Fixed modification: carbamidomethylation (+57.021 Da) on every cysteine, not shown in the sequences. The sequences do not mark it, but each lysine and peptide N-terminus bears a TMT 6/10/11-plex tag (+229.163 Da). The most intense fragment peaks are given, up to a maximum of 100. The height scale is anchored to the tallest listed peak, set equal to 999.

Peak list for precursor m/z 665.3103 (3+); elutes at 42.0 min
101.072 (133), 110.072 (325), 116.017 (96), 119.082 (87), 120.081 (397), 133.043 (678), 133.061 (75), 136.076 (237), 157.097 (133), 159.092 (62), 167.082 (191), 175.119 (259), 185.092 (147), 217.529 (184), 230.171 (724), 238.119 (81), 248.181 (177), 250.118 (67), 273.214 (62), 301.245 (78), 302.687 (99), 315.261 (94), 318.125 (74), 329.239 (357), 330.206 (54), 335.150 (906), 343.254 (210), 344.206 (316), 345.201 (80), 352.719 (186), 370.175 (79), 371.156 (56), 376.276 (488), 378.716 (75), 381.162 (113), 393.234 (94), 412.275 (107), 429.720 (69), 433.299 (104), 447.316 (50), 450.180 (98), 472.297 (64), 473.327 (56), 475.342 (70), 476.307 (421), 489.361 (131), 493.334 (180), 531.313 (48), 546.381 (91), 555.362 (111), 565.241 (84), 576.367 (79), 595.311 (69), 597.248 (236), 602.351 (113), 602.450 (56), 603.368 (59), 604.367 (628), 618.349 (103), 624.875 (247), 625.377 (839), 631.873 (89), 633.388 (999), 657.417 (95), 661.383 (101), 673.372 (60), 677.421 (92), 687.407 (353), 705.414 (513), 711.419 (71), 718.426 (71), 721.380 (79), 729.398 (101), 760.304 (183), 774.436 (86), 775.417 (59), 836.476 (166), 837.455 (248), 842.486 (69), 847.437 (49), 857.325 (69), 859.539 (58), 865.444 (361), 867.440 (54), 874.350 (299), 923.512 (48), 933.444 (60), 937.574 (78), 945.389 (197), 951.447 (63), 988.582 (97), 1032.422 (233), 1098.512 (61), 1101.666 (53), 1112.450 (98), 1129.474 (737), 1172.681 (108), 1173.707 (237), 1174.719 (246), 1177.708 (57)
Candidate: VFQTCPSANYFDCR
Match probability: 99%
Mods: only the fixed ones
Error: +3.3 ppm
Matched intensity: 49%
From protein: Proteasome subunit alpha type-1 (Psma1, P18420)
Residues: 144-157
Taxon: Rattus norvegicus
Measured neutral mass: 1992.909 Da
Order not fixed by the main ion series: none
Peak labels: Imm-Q = 101.072, Imm-F = 120.081, Imm-C(cam) = 133.043, Imm-Y = 136.076, y1 = 175.119, intact tag = 230.171, a1 = 301.245, y2-17 = 318.125, b1 = 329.239, y2 = 335.150, internal-PSAN = 370.175, y3 = 450.180, b2 = 476.307, y9^2+ = 565.241, a3 = 576.367, y4 = 597.248, b3 = 604.367, a4 = 677.421, b4-18 = 687.407, b4 = 705.414, y5 = 760.304, a5 = 837.455, b5-18 = 847.437, y6-17 = 857.325, b5 = 865.444, y6 = 874.350, y7 = 945.389, y8 = 1032.422, y9-17 = 1112.450, y9 = 1129.474

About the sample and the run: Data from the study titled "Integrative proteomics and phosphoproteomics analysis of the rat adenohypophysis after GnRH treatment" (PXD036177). Sample organism: Rattus norvegicus. Adenohypophysis lysed in 8 M urea, reduced, alkylated, trypsin digested, TMT labelled, high-pH reverse-phase fractionated, IMAC phosphopeptide enrichment; EASY-nLC 1200 nanoLC coupled to Q Exactive HF-X, DDA, MaxQuant. Recorded for this sample: material: adenohypophysis; multiplexed conditions: negative control and GnRH (gonadorelin) treated. The proteins had been digested by trypsin. Peptide fragmentation: HCD.